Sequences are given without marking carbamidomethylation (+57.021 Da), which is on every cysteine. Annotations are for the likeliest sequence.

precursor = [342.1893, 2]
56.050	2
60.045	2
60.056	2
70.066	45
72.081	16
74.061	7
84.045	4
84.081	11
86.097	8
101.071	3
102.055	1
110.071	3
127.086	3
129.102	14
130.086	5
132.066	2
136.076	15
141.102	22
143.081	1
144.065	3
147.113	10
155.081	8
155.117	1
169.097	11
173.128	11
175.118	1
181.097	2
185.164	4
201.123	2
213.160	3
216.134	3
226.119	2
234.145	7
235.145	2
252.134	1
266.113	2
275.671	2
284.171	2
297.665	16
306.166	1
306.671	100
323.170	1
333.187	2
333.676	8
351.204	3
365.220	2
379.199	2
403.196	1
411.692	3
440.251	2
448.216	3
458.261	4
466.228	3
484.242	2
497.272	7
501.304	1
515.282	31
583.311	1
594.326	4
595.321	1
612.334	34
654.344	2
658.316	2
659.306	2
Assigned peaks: y1 at 147.113, y2 at 234.145, y5 at 515.282, y6 at 612.334, y6++ at 306.671, b2 at 169.097, y1-H2O at 129.102, y1-NH3 at 130.086, y2-H2O at 216.134, y5-H2O at 497.272, y6-H2O at 594.326, y6-H2O++ at 297.665, a2 at 141.102, precursor-H2O++ at 333.187, precursor-NH3++ at 333.676, int(PSPP) at 379.199, int(PSPPS) at 466.228, immonium S at 60.045, immonium P at 70.066, immonium K-NH3 at 84.081
Candidate: APSPPSK
Conf.: 0.75
Other possibilities: other - 0.25

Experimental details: The sample was taken from Homo sapiens. Conditions of this sample: strain: HEK293T; material: cells; genotype: FLAG-KAP1 overexpression. The digesting enzyme was trypsin. Instrument: Q Exactive, HCD.